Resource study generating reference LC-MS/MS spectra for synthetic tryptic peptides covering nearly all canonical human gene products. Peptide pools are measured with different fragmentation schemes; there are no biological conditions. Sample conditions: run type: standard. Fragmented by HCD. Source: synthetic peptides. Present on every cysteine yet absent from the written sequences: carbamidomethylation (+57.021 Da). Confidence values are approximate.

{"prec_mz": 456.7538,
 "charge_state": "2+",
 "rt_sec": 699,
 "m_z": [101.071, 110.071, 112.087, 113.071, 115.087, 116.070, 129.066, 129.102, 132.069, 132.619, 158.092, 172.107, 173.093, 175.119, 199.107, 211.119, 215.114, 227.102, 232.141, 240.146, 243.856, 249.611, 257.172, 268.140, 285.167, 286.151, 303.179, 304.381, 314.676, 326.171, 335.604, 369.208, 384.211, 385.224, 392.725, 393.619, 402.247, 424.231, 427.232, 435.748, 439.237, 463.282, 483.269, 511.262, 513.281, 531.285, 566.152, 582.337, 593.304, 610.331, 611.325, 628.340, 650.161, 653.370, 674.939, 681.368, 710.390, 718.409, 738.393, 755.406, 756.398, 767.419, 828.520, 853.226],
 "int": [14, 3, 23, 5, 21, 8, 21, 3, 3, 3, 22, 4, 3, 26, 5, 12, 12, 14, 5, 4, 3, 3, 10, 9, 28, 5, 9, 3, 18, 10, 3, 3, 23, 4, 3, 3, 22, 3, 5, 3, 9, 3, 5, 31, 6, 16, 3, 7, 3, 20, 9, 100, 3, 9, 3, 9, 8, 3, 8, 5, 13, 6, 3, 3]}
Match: GARPEVAGR
P(correct): 99%
PTMs: none; Molecular formula: C37H65N15O12; Calculated monoisotopic mass: 911.4937 Da; Precursor error: -0.7 ppm; Bond coverage: 7 of 8
Explained peaks: 628.340 (y6), 511.262 (b5), 285.167 (b3), 175.119 (y1), 384.211 (y7-17(2+)), 112.087 (imm. R-17), 158.092 (y1-17), 402.247 (y4), 129.066 (b2), 610.331 (b6), 314.676 (y6(2+)), 531.285 (y5), 227.102 (int PE), 101.071 (a2), 215.114 (y2-17), 257.172 (a3), 326.171 (int PEV), 268.140 (b3-17), 653.370 (a7), 681.368 (b7), 303.179 (y3), 738.393 (b8), 710.390 (a8), 582.337 (a6), 767.419 (y7-17), 513.281 (y5-18), 286.151 (y3-17), 199.107 (int PE-28), 232.141 (y2), 483.269 (a5), 385.224 (y4-17), 392.725 (y7(2+)), 593.304 (b6-17)